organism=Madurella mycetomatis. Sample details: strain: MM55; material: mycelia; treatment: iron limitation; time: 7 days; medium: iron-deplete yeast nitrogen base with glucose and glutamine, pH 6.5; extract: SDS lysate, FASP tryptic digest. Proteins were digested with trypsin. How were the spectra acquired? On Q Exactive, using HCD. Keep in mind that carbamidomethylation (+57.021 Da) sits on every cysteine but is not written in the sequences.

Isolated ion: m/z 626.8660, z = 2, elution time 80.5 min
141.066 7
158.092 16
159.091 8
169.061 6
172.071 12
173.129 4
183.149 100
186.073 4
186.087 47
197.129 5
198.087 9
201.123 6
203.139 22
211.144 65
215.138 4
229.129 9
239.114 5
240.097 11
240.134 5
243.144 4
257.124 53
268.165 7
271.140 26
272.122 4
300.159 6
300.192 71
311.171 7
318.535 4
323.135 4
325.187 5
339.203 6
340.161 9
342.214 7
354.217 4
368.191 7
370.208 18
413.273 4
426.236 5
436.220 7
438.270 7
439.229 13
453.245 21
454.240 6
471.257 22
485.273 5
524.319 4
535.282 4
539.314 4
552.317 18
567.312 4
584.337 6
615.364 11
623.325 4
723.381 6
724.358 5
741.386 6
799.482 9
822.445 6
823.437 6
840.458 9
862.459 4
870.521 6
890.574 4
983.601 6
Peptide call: NAALTVGNVLPLA
P(correct): 99%
Mods: none
Formula: C56H97N15O17
Error: -1.0 ppm
Share of listed intensity explained: 74%
Bond coverage: 8 of 12
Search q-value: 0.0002
Taxon: Madurella mycetomatis
Measured neutral mass: 1251.717 Da
Labelled peaks: 203.14 is y2; 300.19 is y3; 413.27 is y4; 186.09 is b2; 257.12 is b3; 370.21 is b4; 471.26 is b5; 741.39 is b8; 840.46 is b9; 169.06 is b2-NH3; 239.11 is b3-H2O; 240.10 is b3-NH3; 453.25 is b5-H2O; 552.32 is b6-H2O; 723.38 is b8-H2O; 724.36 is b8-NH3; 822.45 is b9-H2O; 823.44 is b9-NH3; 158.09 is a2; 229.13 is a3; 342.21 is a4; 172.07 is int GN; 173.13 is int TV-CO; 183.15 is int LP-CO; 197.13 is int LT-H2O; 201.12 is int TV; 211.14 is int LP; 215.14 is int LT; 271.14 is int VGN